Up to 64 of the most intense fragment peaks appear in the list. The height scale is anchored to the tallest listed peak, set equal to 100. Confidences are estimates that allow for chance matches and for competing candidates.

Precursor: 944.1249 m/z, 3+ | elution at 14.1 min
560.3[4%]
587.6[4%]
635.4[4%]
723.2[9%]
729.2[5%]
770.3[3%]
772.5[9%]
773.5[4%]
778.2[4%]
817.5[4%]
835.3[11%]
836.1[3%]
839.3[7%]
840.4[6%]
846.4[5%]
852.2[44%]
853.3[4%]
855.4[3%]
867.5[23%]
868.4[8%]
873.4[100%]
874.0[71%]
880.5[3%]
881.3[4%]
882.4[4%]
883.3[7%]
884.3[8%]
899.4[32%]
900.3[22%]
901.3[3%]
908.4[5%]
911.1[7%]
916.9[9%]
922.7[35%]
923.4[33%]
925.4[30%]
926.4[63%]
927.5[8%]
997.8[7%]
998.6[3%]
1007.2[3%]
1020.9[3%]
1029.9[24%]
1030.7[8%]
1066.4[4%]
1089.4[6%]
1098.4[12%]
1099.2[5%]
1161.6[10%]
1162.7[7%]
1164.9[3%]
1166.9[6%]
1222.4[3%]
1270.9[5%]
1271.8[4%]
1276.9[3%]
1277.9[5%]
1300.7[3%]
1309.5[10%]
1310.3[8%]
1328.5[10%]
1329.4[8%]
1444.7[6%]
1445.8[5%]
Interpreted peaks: y7 817.5 | y10 +SEK 1161.6 | y13 +PAD 1444.7 | y13++ 723.2 | y16++ +Q[Deamidated]M[Oxidation]K 925.4 | y18++ +PI 1029.9 | y19++ +H 1098.4 | y23++ 1309.5 | y23+++ 873.4 | b6 635.4 | b7 +H 772.5 | b24++ 1328.5 | y23-H2O+++ 867.5 | b15++ or y22-H2O+++ 835.3 | b7 M+1 773.5 | y10 M+1 1162.7 | y13 M+1 1445.8
Putative peptide: VLPGMHHPIQ[Deamidated]M[Oxidation]KPADSEKNNAVEDR
Certainty: low
Lower-ranked matches: VLPGMHHPIQM[Oxidation]KPADSEKNNAVEDR with an M+1 precursor [very low]; VLPGMHHPIQM[Oxidation]KPADSEKN[Deamidated]NAVEDR [very low]; VLPGMHHPIQM[Oxidation]KPADSEKNN[Deamidated]AVEDR [very low]
Observed mass: 2829.353 Da

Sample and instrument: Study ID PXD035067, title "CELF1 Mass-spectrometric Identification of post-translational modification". Derived from Homo sapiens. Sample details: strain: MCF-10A; material: cells, GFP-CELF1 immunoprecipitate gel band; genotype: overexpression of GFP-tagged wild-type CELF1; extract: trypsin digest. Protease for the digest: trypsin. Spectra were recorded on Orbitrap Fusion Lumos using CID fragmentation. Fragment m/z values are accurate only to about 0.5.